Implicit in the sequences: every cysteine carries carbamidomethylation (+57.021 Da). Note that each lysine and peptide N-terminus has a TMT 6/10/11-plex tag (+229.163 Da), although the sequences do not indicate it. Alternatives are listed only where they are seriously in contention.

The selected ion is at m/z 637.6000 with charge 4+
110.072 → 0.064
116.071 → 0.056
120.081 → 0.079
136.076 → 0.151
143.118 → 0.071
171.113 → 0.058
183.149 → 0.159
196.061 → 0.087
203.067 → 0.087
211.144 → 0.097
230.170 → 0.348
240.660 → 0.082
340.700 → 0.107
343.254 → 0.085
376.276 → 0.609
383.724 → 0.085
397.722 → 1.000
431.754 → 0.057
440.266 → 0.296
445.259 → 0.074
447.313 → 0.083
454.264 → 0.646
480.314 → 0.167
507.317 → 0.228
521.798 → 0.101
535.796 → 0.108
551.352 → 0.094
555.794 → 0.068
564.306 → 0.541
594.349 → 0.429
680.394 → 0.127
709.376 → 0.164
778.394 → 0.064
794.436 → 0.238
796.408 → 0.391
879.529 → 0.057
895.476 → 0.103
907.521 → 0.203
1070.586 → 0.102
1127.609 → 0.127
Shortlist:
1) IHAENLYGISDPLVSDSMK (probable)
Modified residues: only the fixed ones; Monoisotopic mass: 2546.3456 Da; Mass error: +9.9 ppm; Intensity explained: 89%; Observed mass: 2546.371 Da; Residues whose order the peaks leave open: I9-L13
Annotation: 397.722 (b5++); 454.264 (b6++); 376.276 (y1); 564.306 (b8++); 594.349 (y3); 796.408 (y5); 230.170 (tag ion); 794.436 (b5); 507.317 (y2); 907.521 (b6); 480.314 (b2); 709.376 (y4); 183.149 (internal PL-CO); 136.076 (immonium Y); 680.394 (b4); 1127.609 (b8); 535.796 (b7++); 340.700 (b4++); 895.476 (y6); 1070.586 (b7); 211.144 (internal PL); 551.352 (b3); 203.067 (internal SD); 343.254 (b1); 240.660 (b2++); 445.259 (b6-H2O++); 143.118 (internal GI-CO); 555.794 (b8-NH3++); 110.072 (immonium H); 778.394 (y5-H2O); 171.113 (internal GI); 879.529 (a6)

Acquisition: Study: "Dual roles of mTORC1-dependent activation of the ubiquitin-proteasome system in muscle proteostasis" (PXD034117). The sample comes from Mus musculus. Sample conditions: material: skeletal muscle. Protease used: trypsin. The spectra were recorded on Q Exactive HF.